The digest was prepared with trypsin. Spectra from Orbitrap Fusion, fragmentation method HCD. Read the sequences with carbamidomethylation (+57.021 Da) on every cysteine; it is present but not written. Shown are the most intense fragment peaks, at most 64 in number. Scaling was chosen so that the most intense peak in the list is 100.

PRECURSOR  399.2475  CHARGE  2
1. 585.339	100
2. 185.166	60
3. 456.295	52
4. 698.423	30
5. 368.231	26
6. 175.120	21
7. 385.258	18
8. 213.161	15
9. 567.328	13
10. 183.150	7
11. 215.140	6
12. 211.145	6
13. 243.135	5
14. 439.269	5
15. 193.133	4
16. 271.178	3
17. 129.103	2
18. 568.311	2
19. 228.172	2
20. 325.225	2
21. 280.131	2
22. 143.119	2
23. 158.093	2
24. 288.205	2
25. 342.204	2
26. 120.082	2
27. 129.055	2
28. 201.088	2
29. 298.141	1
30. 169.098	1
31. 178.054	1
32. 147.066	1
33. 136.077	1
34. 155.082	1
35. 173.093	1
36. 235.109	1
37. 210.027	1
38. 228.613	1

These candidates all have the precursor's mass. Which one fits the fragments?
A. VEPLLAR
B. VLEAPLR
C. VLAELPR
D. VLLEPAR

VLEAPLR, listed as B.

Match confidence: 99%
Identified fragments:
m/z 158.093: y1-NH3
m/z 169.098: int AP
m/z 173.093: int EA-CO
m/z 175.120: y1
m/z 183.150: int PL-CO
m/z 185.166: a2
m/z 201.088: int EA
m/z 211.145: int PL
m/z 213.161: b2
m/z 215.140: int LE-CO
m/z 243.135: int LE
m/z 271.178: y2-NH3
m/z 280.131: int EAP-H2O
m/z 288.205: y2
m/z 298.141: int EAP
m/z 342.204: b3
m/z 368.231: y3-NH3
m/z 385.258: y3
m/z 439.269: y4-NH3
m/z 456.295: y4
m/z 567.328: y5-H2O
m/z 568.311: y5-NH3
m/z 585.339: y5
m/z 698.423: y6